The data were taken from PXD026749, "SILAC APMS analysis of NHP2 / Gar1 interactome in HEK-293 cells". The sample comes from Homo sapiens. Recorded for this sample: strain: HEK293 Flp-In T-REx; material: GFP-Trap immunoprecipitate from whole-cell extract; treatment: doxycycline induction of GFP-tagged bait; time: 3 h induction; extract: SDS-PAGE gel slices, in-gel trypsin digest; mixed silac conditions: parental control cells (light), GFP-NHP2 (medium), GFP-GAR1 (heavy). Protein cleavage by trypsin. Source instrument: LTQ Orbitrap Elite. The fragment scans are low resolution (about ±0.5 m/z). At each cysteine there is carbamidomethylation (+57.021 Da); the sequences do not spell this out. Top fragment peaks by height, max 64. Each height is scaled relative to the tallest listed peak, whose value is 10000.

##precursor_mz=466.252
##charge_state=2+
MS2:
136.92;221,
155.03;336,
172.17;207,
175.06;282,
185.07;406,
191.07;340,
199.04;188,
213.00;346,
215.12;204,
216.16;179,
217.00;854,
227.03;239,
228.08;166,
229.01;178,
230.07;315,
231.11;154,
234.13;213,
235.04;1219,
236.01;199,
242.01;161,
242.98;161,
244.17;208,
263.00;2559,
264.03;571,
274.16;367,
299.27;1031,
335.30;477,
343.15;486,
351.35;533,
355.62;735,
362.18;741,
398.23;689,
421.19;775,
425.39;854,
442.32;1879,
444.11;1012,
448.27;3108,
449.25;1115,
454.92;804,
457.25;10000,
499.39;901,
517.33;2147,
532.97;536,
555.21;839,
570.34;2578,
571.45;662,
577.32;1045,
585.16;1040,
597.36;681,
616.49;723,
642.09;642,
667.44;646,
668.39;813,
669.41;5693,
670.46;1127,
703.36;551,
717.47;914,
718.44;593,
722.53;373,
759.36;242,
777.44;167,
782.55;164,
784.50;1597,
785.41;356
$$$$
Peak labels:
155.03,y1 +K[+8.0142]
442.32,y4 +SSL
570.34,y5 +Q
669.41,y6 +V
335.30,y6^2
784.50,y7 +D
263.00,b2 +FD
362.18,b3 +V
577.32,b5 +QS
777.44,b7 +SL
759.36,b7-H2O
235.04,a2
457.25,precursor-H2O^2
571.45,y5+i
670.46,y6+i
785.41,y7+i
Top candidate: FDVQSSLK[+8.0142] [0.99]
PTMs: a heavy SILAC label on K8; Molecular formula: C35[13C]6H66N8[15N]2O14; Bond coverage: 6 of 7; Protein match: Tripeptidyl-peptidase 2 (TPP2, P29144); Taxon: Homo sapiens; Observed mass: 930.489 Da; Order not shown by the fragments: S6-L7